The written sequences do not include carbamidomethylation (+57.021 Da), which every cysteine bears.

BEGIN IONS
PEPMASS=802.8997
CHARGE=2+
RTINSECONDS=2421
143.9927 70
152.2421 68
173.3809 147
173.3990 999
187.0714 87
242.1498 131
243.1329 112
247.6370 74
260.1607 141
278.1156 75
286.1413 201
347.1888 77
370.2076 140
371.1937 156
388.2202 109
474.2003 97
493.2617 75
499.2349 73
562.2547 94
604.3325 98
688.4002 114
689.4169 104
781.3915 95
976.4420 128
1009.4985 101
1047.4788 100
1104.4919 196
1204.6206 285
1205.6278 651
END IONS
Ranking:
1. ASFNAADEGLAGIQQL, fairly high
Molecular formula: C69H109N19O25 | Monoisotopic mass: 1603.7842 Da | Mass error: +0.4 ppm | Matched intensity: 29% | Backbone bonds with an ion: 6 of 15 | Source protein: 1,4-dihydroxy-2-naphthoyl-CoA synthase (menB1, A0A0D8FU93) | Residues: 227-242 | Measured neutral mass: 1603.785 Da | Peptide ends: one end was not made by the enzyme | Stretches of unproven order: A1-A6, D7-L10, Q15-L16
Fragment assignments: [(260.1607, "y2"), (388.2202, "y3"), (562.2547, "b6"), (976.4420, "b10"), (1047.4788, "b11"), (1104.4919, "b12"), (242.1498, "y2-H2O"), (243.1329, "y2-NH3"), (370.2076, "y3-H2O"), (371.1937, "y3-NH3"), (474.2003, "b5-NH3")]

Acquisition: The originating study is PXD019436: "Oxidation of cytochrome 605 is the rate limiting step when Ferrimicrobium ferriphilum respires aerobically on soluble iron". The sample originates from Ferrimicrobium acidiphilum DSM 19497. Recorded for this sample: run type: fraction series; strain: DSM 19497; material: cells; fraction: basic reverse phase fraction 08. Enzyme: trypsin. Spectra were acquired by HCD fragmentation; the instrument was Orbitrap Fusion.